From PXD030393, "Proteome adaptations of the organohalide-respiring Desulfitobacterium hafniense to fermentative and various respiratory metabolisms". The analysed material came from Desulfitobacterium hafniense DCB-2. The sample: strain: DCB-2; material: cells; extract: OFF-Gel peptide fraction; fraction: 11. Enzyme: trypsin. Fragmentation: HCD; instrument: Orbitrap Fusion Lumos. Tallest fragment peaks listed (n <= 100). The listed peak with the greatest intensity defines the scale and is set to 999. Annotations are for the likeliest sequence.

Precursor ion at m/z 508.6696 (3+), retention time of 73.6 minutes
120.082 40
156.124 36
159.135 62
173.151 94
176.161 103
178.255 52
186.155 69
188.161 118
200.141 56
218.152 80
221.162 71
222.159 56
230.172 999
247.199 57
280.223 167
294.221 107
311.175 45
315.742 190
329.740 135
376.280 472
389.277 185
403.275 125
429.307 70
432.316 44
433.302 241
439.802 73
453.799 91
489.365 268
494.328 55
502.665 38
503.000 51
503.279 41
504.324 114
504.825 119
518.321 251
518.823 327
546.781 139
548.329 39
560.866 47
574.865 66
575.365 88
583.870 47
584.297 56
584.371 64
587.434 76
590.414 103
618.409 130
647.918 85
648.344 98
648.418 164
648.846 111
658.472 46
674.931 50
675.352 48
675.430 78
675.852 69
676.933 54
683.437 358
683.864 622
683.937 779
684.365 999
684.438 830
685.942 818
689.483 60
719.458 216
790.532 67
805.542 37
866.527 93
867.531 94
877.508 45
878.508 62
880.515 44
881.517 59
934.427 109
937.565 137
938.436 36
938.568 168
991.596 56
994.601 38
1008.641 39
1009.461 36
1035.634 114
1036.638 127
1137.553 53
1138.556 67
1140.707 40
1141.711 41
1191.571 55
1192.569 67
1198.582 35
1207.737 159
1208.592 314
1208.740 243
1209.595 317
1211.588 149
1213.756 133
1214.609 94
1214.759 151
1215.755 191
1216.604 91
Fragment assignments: y1+ 376.28 | y2+ 489.37 | y3+ 618.41 | y4+ 719.46 | y5+ 866.53 | y6+ 937.57 | b1+ 587.43 | b1++ 294.22 | b2+ 658.47 | b2++ 329.74 | b3+ 805.54 | b3++ 403.28 | b4++ 453.80 | b5+ 1035.63 | b5++ 518.32 | b6++ 574.87 | p-H2O+++ 502.67 | Imm-F 120.08 | tag ion 230.17 | p-H2O+++ 13C 503.00 | b5++ 13C 518.82 | b6++ 13C 575.37 | y5+ 13C 867.53 | b5+ 13C 1036.64
Rank 1: [TMT6plex]-K[TMT6plex]AFTEIK[TMT6plex] 99%
Modified residues: a TMT 6/10/11-plex tag on the N-terminus, a TMT 6/10/11-plex tag on K1 and a TMT 6/10/11-plex tag on K7 | Formula: C63[13C]12H125N12[15N]3O17 | Mass error: +11.7 ppm | Matched intensity: 28% | Cleavages seen: 6 of 6 | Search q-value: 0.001 | Protein match: GmrSD restriction endonucleases N-terminal domain-containing protein (Dhaf_0643, B8FVS2) | Species: Desulfitobacterium hafniense | Stretches of unproven order: none